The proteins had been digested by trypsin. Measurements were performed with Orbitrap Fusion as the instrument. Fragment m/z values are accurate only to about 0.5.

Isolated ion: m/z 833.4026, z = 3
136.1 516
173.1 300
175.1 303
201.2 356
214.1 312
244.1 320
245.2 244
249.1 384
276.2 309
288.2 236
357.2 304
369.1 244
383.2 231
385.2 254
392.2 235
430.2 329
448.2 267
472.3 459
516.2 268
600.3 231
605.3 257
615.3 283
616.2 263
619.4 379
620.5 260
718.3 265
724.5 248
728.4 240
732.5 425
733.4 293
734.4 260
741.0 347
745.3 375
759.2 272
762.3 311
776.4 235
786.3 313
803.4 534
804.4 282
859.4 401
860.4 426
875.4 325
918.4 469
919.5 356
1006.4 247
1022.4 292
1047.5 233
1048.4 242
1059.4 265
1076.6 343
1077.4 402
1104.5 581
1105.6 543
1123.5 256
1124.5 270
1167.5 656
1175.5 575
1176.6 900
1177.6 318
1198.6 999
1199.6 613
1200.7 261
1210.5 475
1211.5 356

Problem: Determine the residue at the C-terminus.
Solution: K = lysine.

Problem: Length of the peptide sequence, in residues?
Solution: Length: 23 residues.

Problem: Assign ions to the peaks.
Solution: 244.1 y2, 357.2 y3, 472.3 y4, 745.3 y7, 859.4 y8, 430.2 y8^2, 1022.4 y9, 1123.5 y10, 1210.5 y11, 201.2 b2, 728.4 b7, 875.4 b8, 1047.5 b10, 1175.5 b11, 1176.6 b22^2, 1167.5 b22-18^2, 173.1 a2, 136.1 Y immonium, 1211.5 y11 iso1

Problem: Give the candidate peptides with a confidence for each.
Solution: ISGLEEVFGDQISTYNSGEDLPK 99%

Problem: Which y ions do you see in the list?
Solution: y2, y3, y4, y7, y8, y9, y10 and y11.

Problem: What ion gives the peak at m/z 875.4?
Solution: For m/z 875.4, the assignment is b8: the first 8 residues (ISGLEEVF), charge 1+.

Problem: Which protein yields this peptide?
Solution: Glycosyl transferase, family 2 (Tery_1492, Q115P5), residues 1656 to 1678.

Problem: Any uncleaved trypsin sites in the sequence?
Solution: No, none.